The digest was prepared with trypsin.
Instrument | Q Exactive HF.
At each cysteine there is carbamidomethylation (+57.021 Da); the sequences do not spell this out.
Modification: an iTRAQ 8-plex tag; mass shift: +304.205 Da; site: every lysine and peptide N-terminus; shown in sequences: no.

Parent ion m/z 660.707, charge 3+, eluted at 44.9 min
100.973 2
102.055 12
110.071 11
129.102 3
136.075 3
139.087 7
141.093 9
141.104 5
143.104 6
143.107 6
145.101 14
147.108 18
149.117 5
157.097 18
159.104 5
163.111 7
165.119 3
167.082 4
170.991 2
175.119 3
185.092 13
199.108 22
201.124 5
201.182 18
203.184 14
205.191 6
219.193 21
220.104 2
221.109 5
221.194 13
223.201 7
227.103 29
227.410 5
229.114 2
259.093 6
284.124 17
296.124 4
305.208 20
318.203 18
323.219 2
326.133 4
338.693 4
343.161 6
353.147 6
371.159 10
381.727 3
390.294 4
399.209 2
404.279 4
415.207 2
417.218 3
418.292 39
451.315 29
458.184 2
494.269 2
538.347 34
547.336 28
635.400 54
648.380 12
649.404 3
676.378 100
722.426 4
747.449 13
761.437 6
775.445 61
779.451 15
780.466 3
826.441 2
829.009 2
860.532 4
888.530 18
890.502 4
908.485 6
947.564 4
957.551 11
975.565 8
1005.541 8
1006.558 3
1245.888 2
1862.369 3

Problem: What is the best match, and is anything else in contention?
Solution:
1. IEEVLSPEGSPSK, 0.99

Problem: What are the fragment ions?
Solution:
immonium E 102.055
int(SP-CO) 157.097
int(SP-H2O) 167.082
int(SP) 185.092
int(PE-CO) 199.108
int(LS) 201.124
int(PE) 227.103
int(PEG) 284.124
tag ion 305.208
y3++ 318.203
a1 390.294
b1 418.292
y1 451.315
y7-H2O++ 494.269
y2 538.347
b2 547.336
y3 635.400
a3 648.380
b3 676.378
y4 722.426
a4 747.449
y5-H2O 761.437
b4 775.445
y5 779.451
a5 860.532
b5 888.530
y6 908.485
a6 947.564
b6-H2O 957.551
b6 975.565
y7 1005.541

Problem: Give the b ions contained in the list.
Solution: b1, b2, b3, b4, b5 and b6.

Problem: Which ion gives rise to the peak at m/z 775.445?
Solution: The annotation at m/z 775.445 is b4, which stands for the first 4 residues (IEEV), charge 1+.

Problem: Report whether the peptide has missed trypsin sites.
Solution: The peptide contains none.

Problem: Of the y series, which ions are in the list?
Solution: y1, y2, y3, y4, y5, y6 and y7.